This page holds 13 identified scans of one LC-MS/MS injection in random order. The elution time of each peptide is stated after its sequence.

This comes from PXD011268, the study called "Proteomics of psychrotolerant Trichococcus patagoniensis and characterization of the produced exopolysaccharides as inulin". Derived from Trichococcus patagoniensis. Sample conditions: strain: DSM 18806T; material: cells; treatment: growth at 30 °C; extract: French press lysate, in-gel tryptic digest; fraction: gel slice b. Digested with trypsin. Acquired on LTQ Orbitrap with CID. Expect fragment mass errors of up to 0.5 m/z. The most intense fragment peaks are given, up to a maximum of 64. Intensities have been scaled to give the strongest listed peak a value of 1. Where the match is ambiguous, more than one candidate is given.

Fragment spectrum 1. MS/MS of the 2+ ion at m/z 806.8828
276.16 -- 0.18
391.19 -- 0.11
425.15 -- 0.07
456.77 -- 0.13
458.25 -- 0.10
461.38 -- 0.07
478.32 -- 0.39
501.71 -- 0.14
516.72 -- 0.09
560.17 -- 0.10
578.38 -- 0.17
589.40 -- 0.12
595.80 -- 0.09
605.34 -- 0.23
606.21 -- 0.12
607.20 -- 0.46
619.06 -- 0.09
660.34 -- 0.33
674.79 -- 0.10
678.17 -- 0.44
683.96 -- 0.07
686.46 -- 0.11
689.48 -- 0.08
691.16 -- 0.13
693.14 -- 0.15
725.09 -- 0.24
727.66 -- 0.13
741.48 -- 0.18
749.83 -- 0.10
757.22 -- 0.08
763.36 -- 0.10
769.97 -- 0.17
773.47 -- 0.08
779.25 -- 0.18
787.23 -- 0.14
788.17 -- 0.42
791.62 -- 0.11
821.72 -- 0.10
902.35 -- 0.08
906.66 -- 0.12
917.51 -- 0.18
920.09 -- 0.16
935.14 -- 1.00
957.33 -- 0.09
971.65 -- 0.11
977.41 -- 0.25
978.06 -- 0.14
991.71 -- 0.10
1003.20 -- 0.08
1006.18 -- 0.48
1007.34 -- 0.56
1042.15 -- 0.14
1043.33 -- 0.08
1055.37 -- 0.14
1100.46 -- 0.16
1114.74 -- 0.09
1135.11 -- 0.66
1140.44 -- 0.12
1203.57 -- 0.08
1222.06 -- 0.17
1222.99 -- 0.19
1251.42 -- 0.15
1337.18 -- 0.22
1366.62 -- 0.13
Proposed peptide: VFDMLSEIAESDTR
Probability correct: 99%
Marked peaks: 276.16 y2+, 391.19 y3+, 478.32 y4+, 607.20 y5+, 678.17 y6+, 920.09 y8+, 1007.34 y9+, 1251.42 y11+, 1366.62 y12+, 683.96 y12++, 757.22 y13++, 693.14 b6+, 935.14 b8+, 1006.18 b9+, 1135.11 b10+, 902.35 y8-H2O+
Retention time: 45.0 min

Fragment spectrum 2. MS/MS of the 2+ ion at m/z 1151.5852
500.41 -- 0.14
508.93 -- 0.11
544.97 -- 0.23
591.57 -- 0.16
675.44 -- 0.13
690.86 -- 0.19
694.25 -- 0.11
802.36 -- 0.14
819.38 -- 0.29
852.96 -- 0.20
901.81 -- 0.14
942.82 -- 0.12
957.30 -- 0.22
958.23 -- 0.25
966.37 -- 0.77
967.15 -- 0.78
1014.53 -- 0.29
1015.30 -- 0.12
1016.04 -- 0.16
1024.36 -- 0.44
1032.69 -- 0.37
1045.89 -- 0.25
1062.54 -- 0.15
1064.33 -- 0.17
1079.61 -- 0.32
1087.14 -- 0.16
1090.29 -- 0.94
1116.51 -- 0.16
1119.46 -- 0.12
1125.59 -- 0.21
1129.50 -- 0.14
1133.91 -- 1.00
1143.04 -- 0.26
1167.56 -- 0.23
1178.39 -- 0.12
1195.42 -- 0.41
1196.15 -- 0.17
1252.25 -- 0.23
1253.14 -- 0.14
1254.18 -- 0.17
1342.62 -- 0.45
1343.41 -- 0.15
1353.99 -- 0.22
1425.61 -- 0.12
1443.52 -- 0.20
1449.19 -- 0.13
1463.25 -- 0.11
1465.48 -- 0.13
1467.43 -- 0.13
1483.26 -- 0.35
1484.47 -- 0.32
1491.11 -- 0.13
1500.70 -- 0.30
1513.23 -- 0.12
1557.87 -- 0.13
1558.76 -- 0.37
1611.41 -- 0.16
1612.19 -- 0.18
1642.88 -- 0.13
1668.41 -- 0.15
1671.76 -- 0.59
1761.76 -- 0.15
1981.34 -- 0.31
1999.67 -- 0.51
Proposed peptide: AAIDFLNNTFYNVQTTADRK
Probability correct: 99%
Marked peaks: 819.38 y7+, 1032.69 y9+, 1195.42 y10+, 1342.62 y11+, 1443.52 y12+, 1557.87 y13+, 1671.76 y14+, 966.37 y16++, 1024.36 y17++, 1999.67 b18+, 802.36 y7-NH3+, 1014.53 y9-H2O+, 1425.61 y12-H2O+
Retention time: 43.8 min

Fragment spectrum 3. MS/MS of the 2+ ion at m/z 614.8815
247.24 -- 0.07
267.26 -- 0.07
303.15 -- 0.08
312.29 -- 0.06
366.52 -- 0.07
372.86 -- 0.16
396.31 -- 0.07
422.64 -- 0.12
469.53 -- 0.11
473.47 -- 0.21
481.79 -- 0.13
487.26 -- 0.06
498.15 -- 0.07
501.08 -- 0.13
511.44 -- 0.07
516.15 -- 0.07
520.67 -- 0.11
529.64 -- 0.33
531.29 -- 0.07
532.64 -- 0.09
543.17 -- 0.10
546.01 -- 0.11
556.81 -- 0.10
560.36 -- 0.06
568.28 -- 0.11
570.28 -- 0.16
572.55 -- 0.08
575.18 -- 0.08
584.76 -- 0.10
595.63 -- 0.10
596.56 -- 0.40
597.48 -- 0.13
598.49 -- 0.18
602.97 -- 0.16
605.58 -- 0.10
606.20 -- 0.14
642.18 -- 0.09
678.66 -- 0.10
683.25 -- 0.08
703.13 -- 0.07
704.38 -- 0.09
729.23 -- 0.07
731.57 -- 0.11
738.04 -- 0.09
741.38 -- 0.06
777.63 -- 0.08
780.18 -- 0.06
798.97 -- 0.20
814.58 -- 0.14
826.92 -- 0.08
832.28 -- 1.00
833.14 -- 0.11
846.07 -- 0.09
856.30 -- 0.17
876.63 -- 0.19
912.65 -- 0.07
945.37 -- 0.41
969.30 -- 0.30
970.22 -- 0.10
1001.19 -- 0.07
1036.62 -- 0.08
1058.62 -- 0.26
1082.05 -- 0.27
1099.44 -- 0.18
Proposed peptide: AVLITDKDLIK
Probability correct: 99%
Marked peaks: 832.28 y7+, 945.37 y8+, 473.47 y8++, 1058.62 y9+, 529.64 y9++, 498.15 b5+, 741.38 b7+, 856.30 b8+, 969.30 b9+, 605.58 parent-H2O++, 833.14 y7+ M+1, 970.22 b9+ M+1
Retention time: 28.5 min

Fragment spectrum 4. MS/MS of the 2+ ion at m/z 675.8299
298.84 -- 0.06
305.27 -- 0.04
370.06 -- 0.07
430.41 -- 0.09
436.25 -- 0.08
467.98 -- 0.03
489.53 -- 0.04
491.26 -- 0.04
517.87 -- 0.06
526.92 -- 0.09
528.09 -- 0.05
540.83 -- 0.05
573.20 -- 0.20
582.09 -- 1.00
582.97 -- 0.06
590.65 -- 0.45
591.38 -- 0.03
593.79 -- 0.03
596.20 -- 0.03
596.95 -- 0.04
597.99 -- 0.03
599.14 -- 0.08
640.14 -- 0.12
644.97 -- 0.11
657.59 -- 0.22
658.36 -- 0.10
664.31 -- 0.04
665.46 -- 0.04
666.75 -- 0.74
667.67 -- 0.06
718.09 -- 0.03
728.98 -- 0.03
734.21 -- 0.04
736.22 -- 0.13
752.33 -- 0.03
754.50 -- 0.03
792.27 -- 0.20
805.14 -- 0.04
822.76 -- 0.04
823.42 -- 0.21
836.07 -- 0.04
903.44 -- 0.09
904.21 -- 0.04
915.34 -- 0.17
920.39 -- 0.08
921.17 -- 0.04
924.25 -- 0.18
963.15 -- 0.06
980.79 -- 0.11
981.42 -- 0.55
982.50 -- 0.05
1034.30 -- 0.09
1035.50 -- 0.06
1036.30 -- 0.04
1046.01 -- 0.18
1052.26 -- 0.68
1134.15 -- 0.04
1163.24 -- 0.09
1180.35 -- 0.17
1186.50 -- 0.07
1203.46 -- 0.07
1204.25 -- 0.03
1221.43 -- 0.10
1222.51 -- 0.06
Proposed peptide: AVQAGTSHYMGTK
Probability correct: 99%
Marked peaks: 436.25 y4+, 599.14 y5+, 736.22 y6+, 823.42 y7+, 924.25 y8+, 981.42 y9+, 491.26 y9++, 1052.26 y10+, 526.92 y10++, 1180.35 y11+, 590.65 y11++, 640.14 y12++, 370.06 b4+, 752.33 b8+, 915.34 b9+, 1034.30 y10-H2O+, 734.21 b8-H2O+, 1186.50 b12-H2O+, 582.09 y5-NH3+ or y11-H2O++, 666.75 parent-H2O++, 982.50 y9+ M+1, 1035.50 y10-H2O+ M+1
Retention time: 12.1 min

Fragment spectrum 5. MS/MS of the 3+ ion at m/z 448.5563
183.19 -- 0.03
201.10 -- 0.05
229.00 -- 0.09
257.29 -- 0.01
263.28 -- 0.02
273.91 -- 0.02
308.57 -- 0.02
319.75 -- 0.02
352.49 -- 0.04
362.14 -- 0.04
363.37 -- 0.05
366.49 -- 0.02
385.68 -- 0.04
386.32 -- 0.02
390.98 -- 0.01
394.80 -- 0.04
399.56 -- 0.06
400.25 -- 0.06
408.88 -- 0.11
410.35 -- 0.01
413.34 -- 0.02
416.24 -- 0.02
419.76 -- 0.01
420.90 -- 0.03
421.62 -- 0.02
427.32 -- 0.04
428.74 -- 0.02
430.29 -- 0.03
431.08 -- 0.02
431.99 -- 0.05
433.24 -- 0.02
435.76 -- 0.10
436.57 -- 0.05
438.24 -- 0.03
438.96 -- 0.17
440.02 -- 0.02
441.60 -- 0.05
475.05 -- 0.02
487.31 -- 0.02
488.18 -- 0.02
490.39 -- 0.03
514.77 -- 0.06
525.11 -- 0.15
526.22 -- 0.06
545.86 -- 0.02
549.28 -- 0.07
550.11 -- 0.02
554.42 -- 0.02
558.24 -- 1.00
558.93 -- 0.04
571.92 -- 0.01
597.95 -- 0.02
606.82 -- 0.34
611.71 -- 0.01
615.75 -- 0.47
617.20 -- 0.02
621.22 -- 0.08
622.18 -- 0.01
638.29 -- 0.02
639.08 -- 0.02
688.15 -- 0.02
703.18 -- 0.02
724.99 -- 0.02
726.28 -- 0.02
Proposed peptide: LDSGDM(+15.99)AYISKK
Probability correct: 99%
Marked peaks: 362.14 y3+, 638.29 y5+, 514.77 y9++, 558.24 y10++, 615.75 y11++, 229.00 b2+, 606.82 y11-H2O++, 201.10 a2+
Retention time: 14.1 min

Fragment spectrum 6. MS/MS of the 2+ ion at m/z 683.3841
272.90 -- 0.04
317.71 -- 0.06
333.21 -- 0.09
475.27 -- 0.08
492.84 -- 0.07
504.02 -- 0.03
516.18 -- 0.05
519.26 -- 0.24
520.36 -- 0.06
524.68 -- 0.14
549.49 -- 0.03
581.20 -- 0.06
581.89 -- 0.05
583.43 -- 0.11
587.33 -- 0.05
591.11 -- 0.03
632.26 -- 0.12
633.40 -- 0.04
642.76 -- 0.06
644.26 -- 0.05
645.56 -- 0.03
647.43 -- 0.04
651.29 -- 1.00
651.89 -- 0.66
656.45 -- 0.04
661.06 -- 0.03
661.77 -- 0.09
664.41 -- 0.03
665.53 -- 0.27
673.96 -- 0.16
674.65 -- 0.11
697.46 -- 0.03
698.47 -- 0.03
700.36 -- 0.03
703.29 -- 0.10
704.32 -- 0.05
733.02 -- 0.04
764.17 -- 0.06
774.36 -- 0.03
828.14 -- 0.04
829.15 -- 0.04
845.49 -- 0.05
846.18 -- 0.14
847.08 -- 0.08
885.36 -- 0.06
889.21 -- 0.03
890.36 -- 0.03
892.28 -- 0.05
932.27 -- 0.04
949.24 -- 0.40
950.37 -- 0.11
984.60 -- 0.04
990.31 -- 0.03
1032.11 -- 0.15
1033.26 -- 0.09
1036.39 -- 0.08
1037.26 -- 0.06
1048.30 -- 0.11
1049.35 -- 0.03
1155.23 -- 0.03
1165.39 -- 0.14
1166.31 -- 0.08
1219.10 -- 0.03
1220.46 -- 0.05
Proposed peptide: GFLVGQIM(+15.99)KQTK
Probability correct: 99%
Marked peaks: 504.02 y4+, 651.29 y5+, 764.17 y6+, 892.28 y7+, 949.24 y8+, 1048.30 y9+, 524.68 y9++, 581.20 y10++, 990.31 b9+, 932.27 y8-NH3+, 673.96 parent-H2O++, 950.37 y8+ M+1, 1049.35 y9+ M+1
Retention time: 25.5 min

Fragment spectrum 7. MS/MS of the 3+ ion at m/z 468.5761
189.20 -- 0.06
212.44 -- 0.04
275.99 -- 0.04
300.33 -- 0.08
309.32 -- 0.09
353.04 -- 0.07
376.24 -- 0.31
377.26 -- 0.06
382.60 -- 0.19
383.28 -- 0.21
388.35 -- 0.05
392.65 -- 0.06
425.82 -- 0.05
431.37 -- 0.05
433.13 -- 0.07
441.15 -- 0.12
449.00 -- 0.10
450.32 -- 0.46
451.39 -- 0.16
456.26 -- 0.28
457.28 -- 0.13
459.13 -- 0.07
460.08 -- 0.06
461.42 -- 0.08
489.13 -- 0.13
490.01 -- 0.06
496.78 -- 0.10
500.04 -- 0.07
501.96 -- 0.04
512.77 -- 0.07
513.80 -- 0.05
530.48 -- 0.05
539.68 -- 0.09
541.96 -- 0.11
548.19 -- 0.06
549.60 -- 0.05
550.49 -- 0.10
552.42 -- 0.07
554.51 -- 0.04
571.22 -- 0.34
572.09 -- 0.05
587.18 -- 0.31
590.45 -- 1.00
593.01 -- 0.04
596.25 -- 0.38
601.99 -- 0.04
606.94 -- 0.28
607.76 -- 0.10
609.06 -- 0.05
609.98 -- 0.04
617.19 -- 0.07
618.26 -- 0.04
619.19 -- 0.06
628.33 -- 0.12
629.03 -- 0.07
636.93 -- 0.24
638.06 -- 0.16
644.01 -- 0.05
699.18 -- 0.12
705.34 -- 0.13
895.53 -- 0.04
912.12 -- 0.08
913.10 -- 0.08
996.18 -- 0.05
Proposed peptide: VLIGGGMAYTFM(+15.99)K
Probability correct: 99%
Marked peaks: 441.15 y3+, 705.34 y5+, 539.68 y10++, 596.25 y11++, 383.28 b4+, 628.33 b7+, 699.18 b8+
Retention time: 35.6 min

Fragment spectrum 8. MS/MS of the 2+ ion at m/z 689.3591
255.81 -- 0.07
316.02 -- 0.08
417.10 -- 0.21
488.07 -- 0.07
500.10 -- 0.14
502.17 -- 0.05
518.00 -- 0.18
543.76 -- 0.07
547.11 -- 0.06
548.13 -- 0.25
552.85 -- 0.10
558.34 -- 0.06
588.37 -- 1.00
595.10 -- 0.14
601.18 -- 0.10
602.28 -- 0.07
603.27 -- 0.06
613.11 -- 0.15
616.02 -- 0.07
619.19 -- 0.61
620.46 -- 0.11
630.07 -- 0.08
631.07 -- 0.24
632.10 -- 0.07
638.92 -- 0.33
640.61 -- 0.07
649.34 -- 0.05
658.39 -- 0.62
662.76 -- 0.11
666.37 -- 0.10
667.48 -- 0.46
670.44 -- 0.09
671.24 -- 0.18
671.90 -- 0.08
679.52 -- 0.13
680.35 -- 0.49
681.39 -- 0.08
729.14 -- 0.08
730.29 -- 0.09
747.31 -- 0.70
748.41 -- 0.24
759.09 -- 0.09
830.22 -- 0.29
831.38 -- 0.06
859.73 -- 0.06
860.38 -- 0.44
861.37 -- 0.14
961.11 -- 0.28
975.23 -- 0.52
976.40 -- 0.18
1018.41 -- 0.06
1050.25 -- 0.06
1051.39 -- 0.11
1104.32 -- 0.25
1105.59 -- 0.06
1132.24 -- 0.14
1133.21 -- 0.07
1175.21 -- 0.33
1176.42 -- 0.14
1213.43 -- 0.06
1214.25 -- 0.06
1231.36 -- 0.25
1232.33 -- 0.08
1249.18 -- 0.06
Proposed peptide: TTAEDIKAMGNVK
Probability correct: 99%
Marked peaks: 417.10 y4+, 548.13 y5+, 619.19 y6+, 747.31 y7+, 860.38 y8+, 975.23 y9+, 488.07 y9++, 1104.32 y10+, 552.85 y10++, 1175.21 y11+, 588.37 y11++, 638.92 y12++, 518.00 b5+, 631.07 b6+, 759.09 b7+, 830.22 b8+, 961.11 b9+, 1018.41 b10+, 1132.24 b11+, 1231.36 b12+, 729.14 y7-H2O+, 730.29 y7-NH3+, 255.81 b3-H2O+, 500.10 b5-H2O+, 613.11 b6-H2O+, 1213.43 b12-H2O+, 1214.25 b12-NH3+, 680.35 parent-H2O++, 632.10 b6+ M+1, 748.41 y7+ M+1, 831.38 b8+ M+1, 861.37 y8+ M+1, 976.40 y9+ M+1, 1133.21 b11+ M+1, 1232.33 b12+ M+1
Retention time: 20.4 min

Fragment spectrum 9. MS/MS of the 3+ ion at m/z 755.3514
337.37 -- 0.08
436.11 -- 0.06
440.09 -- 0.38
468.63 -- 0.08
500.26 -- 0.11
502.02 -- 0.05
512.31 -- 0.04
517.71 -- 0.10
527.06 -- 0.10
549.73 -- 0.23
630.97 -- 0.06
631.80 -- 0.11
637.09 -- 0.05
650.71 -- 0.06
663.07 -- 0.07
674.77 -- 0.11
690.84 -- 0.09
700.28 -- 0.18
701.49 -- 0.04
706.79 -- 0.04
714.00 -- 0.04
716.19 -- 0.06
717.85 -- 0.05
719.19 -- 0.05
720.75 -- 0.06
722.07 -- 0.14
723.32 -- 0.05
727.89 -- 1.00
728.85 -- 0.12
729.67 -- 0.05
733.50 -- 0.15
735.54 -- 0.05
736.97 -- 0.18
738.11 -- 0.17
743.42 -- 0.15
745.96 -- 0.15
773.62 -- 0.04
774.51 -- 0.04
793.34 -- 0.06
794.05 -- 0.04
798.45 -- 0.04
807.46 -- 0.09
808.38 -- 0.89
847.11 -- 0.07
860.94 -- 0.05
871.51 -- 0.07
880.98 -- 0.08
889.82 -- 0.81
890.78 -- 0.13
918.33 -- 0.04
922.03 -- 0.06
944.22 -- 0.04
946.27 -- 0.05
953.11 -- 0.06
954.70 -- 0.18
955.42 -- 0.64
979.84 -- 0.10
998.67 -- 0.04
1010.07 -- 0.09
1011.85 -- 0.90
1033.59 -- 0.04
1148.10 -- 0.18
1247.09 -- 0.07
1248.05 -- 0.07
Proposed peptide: QIIMYTDVSDVKM(+15.99)EEGSM(+15.99)R
Probability correct: 99%
Marked peaks: 871.51 y7+, 549.73 y9++, 650.71 y11++, 700.28 y12++, 808.38 y14++, 889.82 y15++, 955.42 y16++, 1011.85 y17++, 880.98 y15-H2O++, 337.37 b3-H2O+, 733.50 b6-NH3+, 1033.59 b9-H2O+
Retention time: 28.0 min

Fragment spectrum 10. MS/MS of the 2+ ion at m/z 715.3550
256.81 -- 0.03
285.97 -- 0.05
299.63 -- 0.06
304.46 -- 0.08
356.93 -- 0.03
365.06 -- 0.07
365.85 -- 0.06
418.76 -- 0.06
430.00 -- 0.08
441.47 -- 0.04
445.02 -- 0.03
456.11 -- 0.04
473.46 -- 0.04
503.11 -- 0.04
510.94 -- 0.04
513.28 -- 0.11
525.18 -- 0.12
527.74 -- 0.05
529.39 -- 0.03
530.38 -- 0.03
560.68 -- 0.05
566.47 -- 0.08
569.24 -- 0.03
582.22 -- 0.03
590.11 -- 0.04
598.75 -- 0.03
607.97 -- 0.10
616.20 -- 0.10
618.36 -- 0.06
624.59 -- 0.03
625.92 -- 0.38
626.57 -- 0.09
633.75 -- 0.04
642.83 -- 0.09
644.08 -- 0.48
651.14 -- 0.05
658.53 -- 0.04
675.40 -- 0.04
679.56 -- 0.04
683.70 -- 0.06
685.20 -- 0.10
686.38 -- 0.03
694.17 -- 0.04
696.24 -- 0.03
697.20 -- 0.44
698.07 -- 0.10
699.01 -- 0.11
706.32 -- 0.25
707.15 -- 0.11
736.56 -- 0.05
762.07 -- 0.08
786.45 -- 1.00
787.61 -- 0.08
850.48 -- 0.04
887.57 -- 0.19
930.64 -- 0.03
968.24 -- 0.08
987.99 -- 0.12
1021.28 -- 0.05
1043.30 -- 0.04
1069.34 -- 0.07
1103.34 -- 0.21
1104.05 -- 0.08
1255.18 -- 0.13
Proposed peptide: YYDTTPAGSIVSR
Probability correct: 99%
Marked peaks: 618.36 y6+, 786.45 y8+, 887.57 y9+, 1103.34 y11+, 633.75 y12++, 644.08 b5+, 1069.34 b10+, 525.18 b4-H2O+, 625.92 b5-H2O+, 616.20 a5+, 706.32 parent-H2O++, 787.61 y8+ M+1
Retention time: 23.3 min

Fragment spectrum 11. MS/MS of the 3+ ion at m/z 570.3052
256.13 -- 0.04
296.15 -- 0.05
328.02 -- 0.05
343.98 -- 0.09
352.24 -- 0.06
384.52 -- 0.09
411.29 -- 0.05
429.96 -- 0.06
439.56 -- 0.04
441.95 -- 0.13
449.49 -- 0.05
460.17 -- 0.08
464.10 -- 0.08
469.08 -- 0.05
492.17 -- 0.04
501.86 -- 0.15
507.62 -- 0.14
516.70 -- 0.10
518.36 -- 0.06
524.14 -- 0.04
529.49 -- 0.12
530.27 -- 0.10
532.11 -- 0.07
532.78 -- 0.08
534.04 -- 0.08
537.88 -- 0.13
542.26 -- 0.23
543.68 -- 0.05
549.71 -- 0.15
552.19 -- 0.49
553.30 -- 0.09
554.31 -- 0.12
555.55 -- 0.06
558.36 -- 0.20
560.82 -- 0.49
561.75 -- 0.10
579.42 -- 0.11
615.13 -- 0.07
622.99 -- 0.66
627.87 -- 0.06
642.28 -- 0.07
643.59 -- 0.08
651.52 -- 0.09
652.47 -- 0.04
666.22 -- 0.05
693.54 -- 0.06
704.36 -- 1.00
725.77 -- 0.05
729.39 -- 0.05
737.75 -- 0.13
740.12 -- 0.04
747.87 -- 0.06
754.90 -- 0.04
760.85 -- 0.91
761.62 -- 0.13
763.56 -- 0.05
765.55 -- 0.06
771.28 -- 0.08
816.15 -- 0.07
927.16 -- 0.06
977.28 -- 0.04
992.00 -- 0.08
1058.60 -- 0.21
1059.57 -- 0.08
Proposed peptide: STLYSVPDC(+57.02)QAIVKK
Probability correct: 99%
Marked peaks: 558.36 y5+, 343.98 y6++, 1058.60 y9+, 579.42 y10++, 622.99 y11++, 704.36 y12++, 760.85 y13++, 507.62 y13+++, 552.19 b5+, 651.52 b6+, 553.30 b5+ M+1, 652.47 b6+ M+1, 1059.57 y9+ M+1
Retention time: 25.4 min

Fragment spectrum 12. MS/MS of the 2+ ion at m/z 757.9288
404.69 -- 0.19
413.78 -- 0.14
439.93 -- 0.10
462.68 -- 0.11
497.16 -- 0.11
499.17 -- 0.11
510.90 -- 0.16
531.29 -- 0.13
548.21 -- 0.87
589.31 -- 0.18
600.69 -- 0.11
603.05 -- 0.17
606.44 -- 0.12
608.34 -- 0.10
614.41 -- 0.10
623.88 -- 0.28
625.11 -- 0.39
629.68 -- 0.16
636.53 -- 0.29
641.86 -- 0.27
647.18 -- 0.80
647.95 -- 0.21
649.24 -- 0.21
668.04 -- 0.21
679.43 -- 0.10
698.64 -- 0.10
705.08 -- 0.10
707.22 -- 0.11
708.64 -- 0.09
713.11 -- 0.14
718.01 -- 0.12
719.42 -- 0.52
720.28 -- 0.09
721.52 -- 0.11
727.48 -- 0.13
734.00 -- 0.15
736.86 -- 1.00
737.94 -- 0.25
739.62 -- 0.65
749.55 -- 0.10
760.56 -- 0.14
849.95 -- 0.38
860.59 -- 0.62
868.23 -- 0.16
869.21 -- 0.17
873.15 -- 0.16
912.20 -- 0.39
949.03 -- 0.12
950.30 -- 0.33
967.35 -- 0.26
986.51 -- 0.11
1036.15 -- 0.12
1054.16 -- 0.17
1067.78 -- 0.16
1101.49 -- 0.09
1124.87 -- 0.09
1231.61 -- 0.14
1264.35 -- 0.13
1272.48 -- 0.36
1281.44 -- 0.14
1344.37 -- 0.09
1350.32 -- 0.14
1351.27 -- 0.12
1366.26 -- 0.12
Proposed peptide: EIGNDLLIVSNLSK
Probability correct: 99%
Marked peaks: 548.21 y5+, 647.18 y6+, 873.15 y8+, 986.51 y9+, 1101.49 y10+, 608.34 y11++, 1272.48 y12+, 868.23 b8+, 967.35 b9+, 1281.44 b12+, 510.90 b5-H2O+, 625.11 b6-NH3+, 950.30 b9-NH3+
Retention time: 41.8 min

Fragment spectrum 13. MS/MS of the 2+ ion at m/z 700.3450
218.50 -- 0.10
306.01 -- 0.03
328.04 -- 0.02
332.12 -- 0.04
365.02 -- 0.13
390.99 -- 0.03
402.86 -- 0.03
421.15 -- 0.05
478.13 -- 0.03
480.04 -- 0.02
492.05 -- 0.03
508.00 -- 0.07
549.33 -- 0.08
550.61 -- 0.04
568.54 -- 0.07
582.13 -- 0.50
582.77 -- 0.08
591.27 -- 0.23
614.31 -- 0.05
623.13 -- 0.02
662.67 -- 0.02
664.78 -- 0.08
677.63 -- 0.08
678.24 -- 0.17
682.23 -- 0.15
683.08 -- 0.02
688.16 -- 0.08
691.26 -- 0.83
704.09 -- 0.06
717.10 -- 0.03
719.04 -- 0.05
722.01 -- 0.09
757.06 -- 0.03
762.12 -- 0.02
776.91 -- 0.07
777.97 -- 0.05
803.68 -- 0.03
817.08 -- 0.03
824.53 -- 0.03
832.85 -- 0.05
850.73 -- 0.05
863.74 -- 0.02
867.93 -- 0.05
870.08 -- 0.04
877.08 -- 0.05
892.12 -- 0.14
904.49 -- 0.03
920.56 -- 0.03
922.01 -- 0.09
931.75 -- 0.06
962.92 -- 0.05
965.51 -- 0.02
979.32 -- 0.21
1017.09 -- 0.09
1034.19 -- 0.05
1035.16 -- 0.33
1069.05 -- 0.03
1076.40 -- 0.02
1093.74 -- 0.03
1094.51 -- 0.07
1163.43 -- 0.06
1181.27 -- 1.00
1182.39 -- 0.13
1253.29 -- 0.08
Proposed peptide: AFSDSDVEALFAK
Probability correct: 99%
Marked peaks: 365.02 y3+, 478.13 y4+, 549.33 y5+, 678.24 y6+, 892.12 y8+, 979.32 y9+, 1181.27 y11+, 591.27 y11++, 664.78 y12++, 306.01 b3+, 421.15 b4+, 508.00 b5+, 623.13 b6+, 722.01 b7+, 922.01 b9+, 1035.16 b10+, 1253.29 b12+, 1076.40 y10-H2O+, 1163.43 y11-H2O+, 582.13 y11-H2O++, 402.86 b4-H2O+, 704.09 b7-H2O+, 1017.09 b10-H2O+, 480.04 a5+, 691.26 parent-H2O++
Retention time: 41.8 min